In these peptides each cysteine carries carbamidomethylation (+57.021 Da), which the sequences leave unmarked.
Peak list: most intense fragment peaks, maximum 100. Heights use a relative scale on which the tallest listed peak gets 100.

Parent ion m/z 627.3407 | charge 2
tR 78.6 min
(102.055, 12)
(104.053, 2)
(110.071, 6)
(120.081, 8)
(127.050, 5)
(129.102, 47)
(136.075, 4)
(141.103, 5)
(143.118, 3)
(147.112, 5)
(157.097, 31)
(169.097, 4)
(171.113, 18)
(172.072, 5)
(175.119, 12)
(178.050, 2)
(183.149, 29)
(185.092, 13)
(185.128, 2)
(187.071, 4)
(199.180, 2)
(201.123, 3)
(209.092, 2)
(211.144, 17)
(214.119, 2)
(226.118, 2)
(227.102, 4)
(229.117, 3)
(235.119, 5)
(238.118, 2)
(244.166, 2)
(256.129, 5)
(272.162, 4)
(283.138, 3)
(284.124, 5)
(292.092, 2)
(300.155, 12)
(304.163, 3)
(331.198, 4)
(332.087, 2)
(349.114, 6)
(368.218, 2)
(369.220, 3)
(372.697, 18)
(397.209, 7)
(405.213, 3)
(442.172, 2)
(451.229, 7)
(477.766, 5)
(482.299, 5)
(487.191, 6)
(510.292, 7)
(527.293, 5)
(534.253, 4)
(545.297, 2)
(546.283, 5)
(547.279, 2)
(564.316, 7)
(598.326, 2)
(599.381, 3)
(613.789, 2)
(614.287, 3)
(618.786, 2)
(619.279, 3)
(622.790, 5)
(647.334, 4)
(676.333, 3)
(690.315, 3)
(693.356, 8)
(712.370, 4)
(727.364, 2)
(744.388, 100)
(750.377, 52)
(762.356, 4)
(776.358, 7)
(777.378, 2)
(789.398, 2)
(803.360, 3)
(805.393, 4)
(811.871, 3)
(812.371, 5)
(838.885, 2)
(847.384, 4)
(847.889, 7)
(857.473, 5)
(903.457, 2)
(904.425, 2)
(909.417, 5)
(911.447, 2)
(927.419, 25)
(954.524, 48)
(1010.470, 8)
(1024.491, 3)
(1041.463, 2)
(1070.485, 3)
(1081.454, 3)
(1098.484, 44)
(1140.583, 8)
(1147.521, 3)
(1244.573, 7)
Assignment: LGEPIPLETER
Match confidence: very high, 99%
Modifications: none | Monoisotopic mass: 1252.6663 Da | Error: +0.4 ppm | Bond coverage: 10 of 10 | Observed mass: 1252.667 Da | Order not fixed by the main ion series: none
Peak identities:
m/z 744.388: y6
m/z 954.524: y8
m/z 372.697: y6(2+)
m/z 171.113: b2
m/z 102.055: imm. E
m/z 175.119: y1
m/z 300.155: b3
m/z 1140.583: y10
m/z 510.292: b5
m/z 397.209: b4
m/z 477.766: y8(2+)
m/z 284.124: internal-GEP
m/z 857.473: y7
m/z 482.299: a5
m/z 534.253: y4
m/z 272.162: a3
m/z 647.334: y5
m/z 143.118: a2
m/z 304.163: y2
m/z 405.213: y3
m/z 727.364: y6-NH3
Probable second peptide in the scan: SPAGSSFPHTFTDQWGR, charge 3, m/z 626.62; its peaks: b2 185.092, b3 256.129, y6 762.356, y7 909.417, y8 1010.470, y9 1147.521, y10 1244.573

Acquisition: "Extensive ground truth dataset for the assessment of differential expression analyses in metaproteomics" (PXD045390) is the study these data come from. Enzymatic digestion was performed using trypsin. The instrument was Orbitrap Exploris 480, and the fragmentation method was HCD.